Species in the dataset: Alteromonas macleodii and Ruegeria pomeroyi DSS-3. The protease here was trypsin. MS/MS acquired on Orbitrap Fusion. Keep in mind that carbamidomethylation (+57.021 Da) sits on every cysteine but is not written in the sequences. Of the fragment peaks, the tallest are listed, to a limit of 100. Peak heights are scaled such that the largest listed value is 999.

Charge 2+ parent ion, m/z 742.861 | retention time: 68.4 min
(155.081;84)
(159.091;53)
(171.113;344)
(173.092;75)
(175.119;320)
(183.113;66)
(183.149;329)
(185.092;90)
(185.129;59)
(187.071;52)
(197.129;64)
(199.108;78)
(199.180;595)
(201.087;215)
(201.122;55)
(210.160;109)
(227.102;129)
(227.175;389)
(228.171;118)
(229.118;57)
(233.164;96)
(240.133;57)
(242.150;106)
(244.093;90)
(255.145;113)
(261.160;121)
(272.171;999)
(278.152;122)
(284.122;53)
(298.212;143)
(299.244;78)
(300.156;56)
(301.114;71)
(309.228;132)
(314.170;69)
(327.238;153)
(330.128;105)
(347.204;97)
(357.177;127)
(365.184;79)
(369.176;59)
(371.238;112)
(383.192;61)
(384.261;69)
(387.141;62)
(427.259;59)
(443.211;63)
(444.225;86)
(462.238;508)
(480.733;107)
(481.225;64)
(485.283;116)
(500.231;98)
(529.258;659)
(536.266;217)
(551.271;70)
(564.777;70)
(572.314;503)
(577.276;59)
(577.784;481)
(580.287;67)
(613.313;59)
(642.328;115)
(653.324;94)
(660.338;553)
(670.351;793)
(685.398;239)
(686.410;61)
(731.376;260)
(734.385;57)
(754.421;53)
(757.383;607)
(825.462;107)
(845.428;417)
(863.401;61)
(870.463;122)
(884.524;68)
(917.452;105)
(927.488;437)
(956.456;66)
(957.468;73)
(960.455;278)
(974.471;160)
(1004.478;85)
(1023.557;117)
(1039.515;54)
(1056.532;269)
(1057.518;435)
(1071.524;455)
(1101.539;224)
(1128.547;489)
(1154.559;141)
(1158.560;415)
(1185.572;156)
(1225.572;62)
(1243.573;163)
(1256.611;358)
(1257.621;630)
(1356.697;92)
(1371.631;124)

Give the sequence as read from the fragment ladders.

The precursor's neutral mass is 1483.707 Da, given m/z 742.861 and charge 2+.

Here is the y series, read from the C-terminus and starting from water plus a proton (19.018):
y1 175.119: +156.101 = R
y2 272.171: +97.052 = P
y3 371.238: +99.067 = V
y4 485.283: +114.045 = N
y5 572.314: +87.031 = S
y6 685.398: +113.084 = L/I
y7 845.428: +160.030 = C(+57.02)
y8 974.471: +129.043 = E
y9 1071.524: +97.053 = P
y10 1128.547: +57.023 = G
y11 1243.573: +115.026 = D
y? 1371.631: +128.058 = a mass that would fit Q, or A + G
Between the last y ion and the whole peptide (MH+): 113.08 = L/I

Series: b; read from: N-terminus; start: a proton (1.007):
b2 171.113: +170.106 = a mass that would fit A + V, or G + L/I
b3 242.150: +71.037 = A
b4 357.177: +115.027 = D

Across the two ladders, b 171.113 to the complement of y 1371.631: 57.02 = G

The peptide that matches is IGADGPECLSNVPR, with a calculated mass of 1483.709 Da. These steps cannot tell L from I.

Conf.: 99%
Peak labels: 175.12 y1; 272.17 y2; 371.24 y3; 485.28 y4; 572.31 y5; 685.40 y6; 845.43 y7; 974.47 y8; 1071.52 y9; 536.27 y9^2; 1128.55 y10; 564.78 y10^2; 1243.57 y11; 1371.63 y13; 171.11 b2; 242.15 b3; 357.18 b4; 255.15 y2-NH3; 956.46 y8-H2O; 1225.57 y11-H2O; 244.09 GAD internal; 284.12 GPE internal; 301.11 GADG internal
Probable second peptide in the scan: KVVGPSWAPTPSMK [z=2] - 228.17 b2; 278.15 y2; 327.24 b3; 365.18 y3; 384.26 b4; 462.24 y4; 660.34 y6; 731.38 y7; 754.42 b7; 825.46 b8; 917.45 y8; 1023.56 b10; 1101.54 y10; 1158.56 y11; 1257.62 y12; 1356.70 y13